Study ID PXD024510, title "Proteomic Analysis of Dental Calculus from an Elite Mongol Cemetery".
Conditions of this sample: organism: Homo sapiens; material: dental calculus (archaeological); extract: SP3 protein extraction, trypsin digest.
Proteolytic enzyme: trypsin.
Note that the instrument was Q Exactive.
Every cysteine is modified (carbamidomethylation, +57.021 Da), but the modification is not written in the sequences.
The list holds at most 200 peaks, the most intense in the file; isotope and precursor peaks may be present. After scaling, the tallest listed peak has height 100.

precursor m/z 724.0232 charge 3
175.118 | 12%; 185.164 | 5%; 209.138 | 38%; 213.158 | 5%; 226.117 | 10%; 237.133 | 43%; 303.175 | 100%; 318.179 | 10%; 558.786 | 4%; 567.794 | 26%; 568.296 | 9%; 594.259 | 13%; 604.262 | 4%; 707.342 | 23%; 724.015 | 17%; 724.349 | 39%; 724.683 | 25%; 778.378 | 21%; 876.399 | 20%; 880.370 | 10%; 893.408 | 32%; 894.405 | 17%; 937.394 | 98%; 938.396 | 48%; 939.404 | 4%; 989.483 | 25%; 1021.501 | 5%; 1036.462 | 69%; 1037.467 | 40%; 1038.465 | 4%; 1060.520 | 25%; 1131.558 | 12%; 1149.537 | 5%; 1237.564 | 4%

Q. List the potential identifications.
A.
1. HVNNEIADKIVGFEADDQR, probability 0.99

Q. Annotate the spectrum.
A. 175.118 -> y1 +R; 303.175 -> y2 +Q; 604.262 -> y5 +ADD; 880.370 -> y7 +FE; 937.394 -> y8 +G; 1036.462 -> y9 +V; 1149.537 -> y10 +I; 237.133 -> b2 +HV; 594.259 -> b5 +NNE; 707.342 -> b6 +I; 778.378 -> b7 +A; 893.408 -> b8 +D; 1021.501 -> b9 +K; 567.794 -> b10^2 +I; 558.786 -> b10-18^2; 209.138 -> a2; 724.015 -> p^3; 185.164 -> int. IV-28; 213.158 -> int. IV; 568.296 -> b10^2 M+1; 724.349 -> p^3 M+1; 724.683 -> p^3 M+2; 894.405 -> b8 M+1; 938.396 -> y8 M+1; 939.404 -> y8 M+2; 1037.467 -> y9 M+1; 1038.465 -> y9 M+2
Probably co-isolated: GFIAALDQSGGSTPK, 2+, precursor 724.87. Ions: 318.179 -> b3; 876.399 -> y9; 989.483 -> y10; 1060.520 -> y11; 1131.558 -> y12